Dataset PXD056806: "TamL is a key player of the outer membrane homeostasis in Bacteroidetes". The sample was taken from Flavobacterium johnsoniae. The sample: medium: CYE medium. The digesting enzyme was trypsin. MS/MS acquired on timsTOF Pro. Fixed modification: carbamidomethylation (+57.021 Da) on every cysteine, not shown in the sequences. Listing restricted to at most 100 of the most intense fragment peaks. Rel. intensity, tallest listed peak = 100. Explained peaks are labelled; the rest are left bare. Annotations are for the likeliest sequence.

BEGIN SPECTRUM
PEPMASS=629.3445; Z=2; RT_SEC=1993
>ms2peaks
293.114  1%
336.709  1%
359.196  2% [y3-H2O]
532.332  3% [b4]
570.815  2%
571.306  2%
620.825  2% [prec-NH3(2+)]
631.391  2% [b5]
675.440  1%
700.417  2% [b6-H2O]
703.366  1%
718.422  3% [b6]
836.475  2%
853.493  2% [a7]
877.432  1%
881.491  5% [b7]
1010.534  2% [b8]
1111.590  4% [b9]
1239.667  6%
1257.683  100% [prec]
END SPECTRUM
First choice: RLYVVSYETK
Probability correct: 99%
Modified residues: none
Monoisotopic mass: 1256.6765 Da
Precursor mass error: -1.6 ppm
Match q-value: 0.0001
Neutral mass: 1256.674 Da
Residues whose order the peaks leave open: R1-V4